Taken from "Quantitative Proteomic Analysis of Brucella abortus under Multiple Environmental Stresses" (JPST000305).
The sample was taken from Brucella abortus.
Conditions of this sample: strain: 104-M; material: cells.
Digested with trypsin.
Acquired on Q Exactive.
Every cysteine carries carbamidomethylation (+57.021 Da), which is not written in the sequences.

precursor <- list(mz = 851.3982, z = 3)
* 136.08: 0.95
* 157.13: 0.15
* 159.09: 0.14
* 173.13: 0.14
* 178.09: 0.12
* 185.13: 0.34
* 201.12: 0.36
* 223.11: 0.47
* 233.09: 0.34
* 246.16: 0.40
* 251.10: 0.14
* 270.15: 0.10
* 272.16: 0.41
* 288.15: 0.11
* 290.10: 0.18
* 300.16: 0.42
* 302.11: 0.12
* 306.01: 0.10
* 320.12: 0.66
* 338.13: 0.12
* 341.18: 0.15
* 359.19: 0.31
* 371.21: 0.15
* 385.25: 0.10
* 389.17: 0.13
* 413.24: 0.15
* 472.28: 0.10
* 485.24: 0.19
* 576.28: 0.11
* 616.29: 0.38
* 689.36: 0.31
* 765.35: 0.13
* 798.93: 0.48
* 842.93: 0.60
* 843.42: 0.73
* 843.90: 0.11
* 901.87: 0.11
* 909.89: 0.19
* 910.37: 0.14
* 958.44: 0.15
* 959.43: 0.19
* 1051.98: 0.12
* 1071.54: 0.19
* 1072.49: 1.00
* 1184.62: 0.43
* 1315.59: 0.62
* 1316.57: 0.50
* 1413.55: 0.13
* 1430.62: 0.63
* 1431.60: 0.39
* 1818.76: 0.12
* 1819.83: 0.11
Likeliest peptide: YSSLALVSSDVDGWNDNLMNSHK [0.99]
Chemical formula: C109H166N30O39S | Mass error: +3.1 ppm | Explained intensity: 65% | Protein: Oligopeptide ABC transporter, periplasmic oligopeptide-binding protein (BruAb2_0684, Q577U3) | Species: Brucella abortus | Neutral mass: 2551.173 Da | Termini: one end was not made by the enzyme | Residues whose order the peaks leave open: Y1-S2, L4-L6, S8-D10, G13-W14, N17-L18, S21-K23
Ions assigned: 371.21 -> y3 | 485.24 -> y4 | 616.29 -> y5 | 843.42 -> y7 | 958.44 -> y8 | 1072.49 -> y9 | 1315.59 -> y11 | 1430.62 -> y12 | 765.35 -> y13^2 | 1818.76 -> y16 | 909.89 -> y16^2 | 959.43 -> y17^2 | 251.10 -> b2 | 338.13 -> b3 | 233.09 -> b2-18 | 320.12 -> b3-18 | 223.11 -> a2 | 157.13 -> int(LA-28) | 173.13 -> int(SL-28) | 185.13 -> int(LA) | 201.12 -> int(SL) | 270.15 -> int(SSL-18) | 272.16 -> int(SLA) | 288.15 -> int(SSL) | 290.10 -> int(SSD) | 359.19 -> int(SSLA) | 385.25 -> int(SLAL) | 389.17 -> int(VSSD) | 136.08 -> immonium Y | 159.09 -> immonium W